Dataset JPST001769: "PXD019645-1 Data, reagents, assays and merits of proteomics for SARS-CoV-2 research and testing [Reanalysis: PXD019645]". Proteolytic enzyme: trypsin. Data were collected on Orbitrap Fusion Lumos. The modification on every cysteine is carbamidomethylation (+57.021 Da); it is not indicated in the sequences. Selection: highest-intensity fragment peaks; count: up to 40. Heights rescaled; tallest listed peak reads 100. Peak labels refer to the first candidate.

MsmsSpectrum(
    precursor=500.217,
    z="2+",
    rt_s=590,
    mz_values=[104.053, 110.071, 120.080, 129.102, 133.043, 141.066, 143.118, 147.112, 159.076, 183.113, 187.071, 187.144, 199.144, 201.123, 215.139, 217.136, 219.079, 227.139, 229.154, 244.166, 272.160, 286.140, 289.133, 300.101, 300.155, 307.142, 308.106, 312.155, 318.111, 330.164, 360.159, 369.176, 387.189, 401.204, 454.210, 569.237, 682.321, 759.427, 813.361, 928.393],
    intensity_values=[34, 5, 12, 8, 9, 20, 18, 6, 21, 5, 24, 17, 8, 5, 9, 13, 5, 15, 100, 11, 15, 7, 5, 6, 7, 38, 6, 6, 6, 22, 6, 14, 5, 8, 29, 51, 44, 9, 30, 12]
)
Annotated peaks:
| m/z | ion |
|---|---|
| 104.05 | imm(M) |
| 120.08 | imm(F) |
| 129.10 | y1-H2O |
| 133.04 | imm(C(cam)) |
| 147.11 | y1 |
| 159.08 | a2 |
| 187.07 | b2 |
| 289.13 | y2-H2O |
| 300.10 | b3-H2O |
| 307.14 | y2 |
| 308.11 | internal FC |
| 318.11 | b3 |
| 360.16 | internal DML |
| 454.21 | y3 |
| 569.24 | y4 |
| 682.32 | y5 |
| 813.36 | y6 |
| 928.39 | y7 |
Candidate peptides:
1) ADMLDFCK - 99%
PTMs: only the fixed ones | Formula: C42H66N10O14S2 | Cleavages seen: 7 of 7 | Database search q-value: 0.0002 | Observed mass: 998.419 Da